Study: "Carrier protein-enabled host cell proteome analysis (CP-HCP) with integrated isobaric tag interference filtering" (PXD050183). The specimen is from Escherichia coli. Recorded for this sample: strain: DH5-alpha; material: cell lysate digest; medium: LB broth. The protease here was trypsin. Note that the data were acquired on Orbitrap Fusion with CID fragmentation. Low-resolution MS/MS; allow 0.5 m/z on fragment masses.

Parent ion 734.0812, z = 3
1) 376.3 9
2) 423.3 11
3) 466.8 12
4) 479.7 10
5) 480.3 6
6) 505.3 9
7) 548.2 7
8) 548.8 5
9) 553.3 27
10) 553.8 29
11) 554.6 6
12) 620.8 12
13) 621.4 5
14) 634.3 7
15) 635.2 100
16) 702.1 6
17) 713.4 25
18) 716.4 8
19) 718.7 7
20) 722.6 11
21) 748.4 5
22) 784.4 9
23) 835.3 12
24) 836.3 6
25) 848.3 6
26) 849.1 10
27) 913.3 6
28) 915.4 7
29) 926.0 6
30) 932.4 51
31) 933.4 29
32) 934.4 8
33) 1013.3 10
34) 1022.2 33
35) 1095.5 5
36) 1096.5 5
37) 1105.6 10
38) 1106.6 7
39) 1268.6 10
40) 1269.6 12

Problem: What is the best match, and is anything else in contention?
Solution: [+229.1629]-K[+229.1629]EELFYPSNEEK[+229.1629] (very high, 99%)

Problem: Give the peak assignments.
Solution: 376.3 -> y1; 423.3 -> b3^2+; 466.8 -> y6^2+; 479.7 -> b4^2+; 505.3 -> y2; 548.2 -> y7^2+; 553.3 -> b5^2+; 634.3 -> y3; 635.2 -> b6^2+; 716.4 -> b2; 748.4 -> y4; 784.4 -> b9^2+; 835.3 -> y5; 836.3 -> y5 iso1; 848.3 -> b10^2+; 915.4 -> y6-17; 932.4 -> y6; 933.4 -> y6 iso1; 1095.5 -> y7; 1105.6 -> b5; 1106.6 -> b5 iso1; 1268.6 -> b6

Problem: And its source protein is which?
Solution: ATP-dependent RNA helicase RhlB (rhlB, Q8XAT4), residues 232 to 243.

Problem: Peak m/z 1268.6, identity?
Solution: Peak m/z 1268.6 -> b6: the first 6 residues (KEELFY), charge 1+.

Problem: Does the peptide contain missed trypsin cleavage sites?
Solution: Yes; the enzyme missed 1, after K1.

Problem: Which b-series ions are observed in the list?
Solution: b2, b3, b4, b5, b6, b9 and b10.